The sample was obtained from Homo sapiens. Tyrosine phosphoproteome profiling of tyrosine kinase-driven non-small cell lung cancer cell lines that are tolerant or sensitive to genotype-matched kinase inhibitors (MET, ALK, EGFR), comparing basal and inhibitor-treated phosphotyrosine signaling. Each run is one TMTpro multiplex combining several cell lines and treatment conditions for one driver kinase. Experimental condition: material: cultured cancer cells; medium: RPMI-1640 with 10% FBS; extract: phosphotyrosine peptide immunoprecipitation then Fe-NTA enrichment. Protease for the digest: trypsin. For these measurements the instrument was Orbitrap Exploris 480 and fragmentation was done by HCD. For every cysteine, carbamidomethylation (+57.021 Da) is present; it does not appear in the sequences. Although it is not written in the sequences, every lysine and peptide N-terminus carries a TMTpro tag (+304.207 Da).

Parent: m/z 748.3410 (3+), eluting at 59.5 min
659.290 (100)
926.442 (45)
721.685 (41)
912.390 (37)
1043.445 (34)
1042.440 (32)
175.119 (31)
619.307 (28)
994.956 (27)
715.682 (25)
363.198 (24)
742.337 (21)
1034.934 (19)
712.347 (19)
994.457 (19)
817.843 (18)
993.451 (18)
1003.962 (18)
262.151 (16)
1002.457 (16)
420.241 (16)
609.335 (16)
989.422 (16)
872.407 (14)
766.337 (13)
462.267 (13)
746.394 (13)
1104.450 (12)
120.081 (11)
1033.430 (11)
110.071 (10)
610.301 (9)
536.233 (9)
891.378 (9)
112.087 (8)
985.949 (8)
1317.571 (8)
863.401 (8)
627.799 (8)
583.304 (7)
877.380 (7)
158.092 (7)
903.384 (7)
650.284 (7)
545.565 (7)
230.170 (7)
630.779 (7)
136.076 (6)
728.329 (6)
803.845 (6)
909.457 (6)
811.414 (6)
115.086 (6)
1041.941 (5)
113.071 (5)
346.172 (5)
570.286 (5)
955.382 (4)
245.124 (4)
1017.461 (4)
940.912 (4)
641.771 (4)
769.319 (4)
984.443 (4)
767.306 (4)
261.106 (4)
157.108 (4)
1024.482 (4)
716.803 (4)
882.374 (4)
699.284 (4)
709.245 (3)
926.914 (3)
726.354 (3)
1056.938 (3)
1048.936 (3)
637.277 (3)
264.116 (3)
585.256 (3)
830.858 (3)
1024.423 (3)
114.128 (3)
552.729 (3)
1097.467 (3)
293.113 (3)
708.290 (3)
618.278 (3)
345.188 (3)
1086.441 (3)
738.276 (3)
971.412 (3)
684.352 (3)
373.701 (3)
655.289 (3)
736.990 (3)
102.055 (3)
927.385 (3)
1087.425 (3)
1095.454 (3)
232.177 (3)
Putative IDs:
1. DYEVDGRDY(ph)HFVTSR: firm, 99%
Chemical formula: C89[13C]7H141N24[15N]2O34P; Calculated monoisotopic mass: 2242.0017 Da; Share of listed intensity explained: 57%; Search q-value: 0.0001; Source protein: Disks large homolog 1 (DLG1, Q12959); Protein's organism: Homo sapiens; Precursor neutral mass: 2242.001 Da; Residues the ladder does not order: none
Labelled peaks: [(659.290, "y10++"), (926.442, "b5"), (912.390, "y14++"), (175.119, "y1"), (715.682, "prec-H3PO4+++"), (363.198, "y3"), (742.337, "prec-H2O+++"), (712.347, "b3"), (817.843, "b10++"), (262.151, "y2"), (420.241, "b1"), (609.335, "y5"), (989.422, "y7"), (766.337, "y12++"), (462.267, "y4"), (746.394, "y6"), (1104.450, "y8"), (120.081, "F immonium"), (110.071, "H immonium"), (891.378, "b11++"), (112.087, "R-NH3 immonium"), (1317.571, "y10"), (627.799, "b8++"), (583.304, "b2"), (158.092, "y1-NH3"), (903.384, "y14-H2O++"), (650.284, "y10-H2O++"), (630.779, "y9++"), (136.076, "Y immonium"), (811.414, "b4"), (346.172, "y3-NH3"), (570.286, "b7++"), (245.124, "y2-NH3"), (940.912, "b12++"), (157.108, "y1-H2O"), (716.803, "y11++"), (882.374, "b11-H2O++"), (830.858, "y13++"), (552.729, "y8++"), (293.113, "internal YE"), (708.290, "y11-NH3++"), (345.188, "y3-H2O"), (1086.441, "y8-H2O"), (971.412, "y7-H2O"), (684.352, "a3"), (373.701, "y6++"), (102.055, "E immonium"), (1087.425, "y8-NH3")]